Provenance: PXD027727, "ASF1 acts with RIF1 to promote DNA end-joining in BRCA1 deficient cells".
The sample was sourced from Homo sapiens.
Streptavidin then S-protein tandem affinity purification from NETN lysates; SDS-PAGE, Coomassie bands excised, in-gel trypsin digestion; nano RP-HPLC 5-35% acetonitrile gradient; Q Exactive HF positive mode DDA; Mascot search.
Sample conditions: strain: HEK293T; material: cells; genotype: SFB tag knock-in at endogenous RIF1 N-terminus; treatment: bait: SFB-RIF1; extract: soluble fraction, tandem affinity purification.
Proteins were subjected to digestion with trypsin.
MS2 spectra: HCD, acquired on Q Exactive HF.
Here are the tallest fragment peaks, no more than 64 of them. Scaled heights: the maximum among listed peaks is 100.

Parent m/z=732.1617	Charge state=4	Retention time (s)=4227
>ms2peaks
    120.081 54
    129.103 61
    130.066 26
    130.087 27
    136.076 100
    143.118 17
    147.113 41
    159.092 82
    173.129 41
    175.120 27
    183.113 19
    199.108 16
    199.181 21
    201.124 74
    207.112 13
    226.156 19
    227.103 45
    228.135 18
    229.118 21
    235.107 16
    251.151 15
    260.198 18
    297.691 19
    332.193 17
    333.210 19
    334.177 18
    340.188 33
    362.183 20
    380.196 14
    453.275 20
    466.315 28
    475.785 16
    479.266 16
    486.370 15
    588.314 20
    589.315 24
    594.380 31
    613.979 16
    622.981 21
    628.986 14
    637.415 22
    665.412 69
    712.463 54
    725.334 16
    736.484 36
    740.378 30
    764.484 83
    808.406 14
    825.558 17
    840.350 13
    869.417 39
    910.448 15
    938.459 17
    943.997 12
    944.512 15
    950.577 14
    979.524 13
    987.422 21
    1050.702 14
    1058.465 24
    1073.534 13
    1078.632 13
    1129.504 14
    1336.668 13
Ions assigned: 129.103 y1-H2O | 130.087 y1-NH3 | 147.113 y1 | 159.092 immonium W | 175.120 b3-H2O²⁺ | 260.198 y2 | 297.691 b5²⁺ | 333.210 b6²⁺ | 340.188 internal LPE | 453.275 internal LPEL | 466.315 b4 | 475.785 b8²⁺ | 486.370 y4 | 594.380 b5 | 637.415 a6 | 665.412 b6 | 712.463 y6 | 736.484 a7 | 764.484 b7 | 808.406 b15-NH3²⁺ | 825.558 y7 | 938.459 b17²⁺ | 943.997 y17-H2O²⁺ | 944.512 y17-NH3²⁺ | 950.577 b8 | 979.524 y18-H2O²⁺ | 1050.702 y9 | 1078.632 b10
Sequence: RIPVQAVWAGW(+15.99)GHASENPKLPELLLK, 30%; RIPVQAVWAGWGH(+15.99)ASENPKLPELLLK, 5%
These differ only in where the modification sits.